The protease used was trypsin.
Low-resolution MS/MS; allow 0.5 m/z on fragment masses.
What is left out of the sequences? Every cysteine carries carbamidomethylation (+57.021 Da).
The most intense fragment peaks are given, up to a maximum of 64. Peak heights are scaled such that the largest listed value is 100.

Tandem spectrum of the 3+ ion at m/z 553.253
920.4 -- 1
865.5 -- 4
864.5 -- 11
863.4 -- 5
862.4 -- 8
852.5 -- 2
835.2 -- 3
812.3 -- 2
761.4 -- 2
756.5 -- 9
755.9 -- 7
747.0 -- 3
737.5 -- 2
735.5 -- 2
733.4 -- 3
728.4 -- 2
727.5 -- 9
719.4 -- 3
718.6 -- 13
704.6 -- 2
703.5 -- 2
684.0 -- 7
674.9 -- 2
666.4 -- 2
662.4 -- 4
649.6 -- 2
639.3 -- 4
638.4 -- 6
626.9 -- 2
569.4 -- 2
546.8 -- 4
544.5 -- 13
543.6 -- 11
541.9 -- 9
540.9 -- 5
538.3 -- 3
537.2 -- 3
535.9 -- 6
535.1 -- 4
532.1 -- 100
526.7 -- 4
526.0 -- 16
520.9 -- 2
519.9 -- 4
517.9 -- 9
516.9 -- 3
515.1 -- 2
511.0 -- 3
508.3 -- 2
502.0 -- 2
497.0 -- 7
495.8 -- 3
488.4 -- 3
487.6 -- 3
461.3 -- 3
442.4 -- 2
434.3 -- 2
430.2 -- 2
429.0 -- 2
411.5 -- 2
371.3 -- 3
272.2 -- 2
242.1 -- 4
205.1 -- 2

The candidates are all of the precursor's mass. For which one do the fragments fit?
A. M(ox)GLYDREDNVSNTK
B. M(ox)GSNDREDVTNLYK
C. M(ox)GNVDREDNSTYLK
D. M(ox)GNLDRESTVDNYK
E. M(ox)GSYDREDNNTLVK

The answer is M(ox)GSNDREDVTNLYK, option B.

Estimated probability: 0.99
Marked peaks: y4 = 537.2 | y5 = 638.4 | y6 = 737.5 | y7 = 852.5 | y9++ = 569.4 | y10++ = 626.9 | y11++ = 684.0 | y12++ = 727.5 | y13++ = 755.9 | b8++ = 461.3 | b13++ = 756.5 | y12-H2O++ = 718.6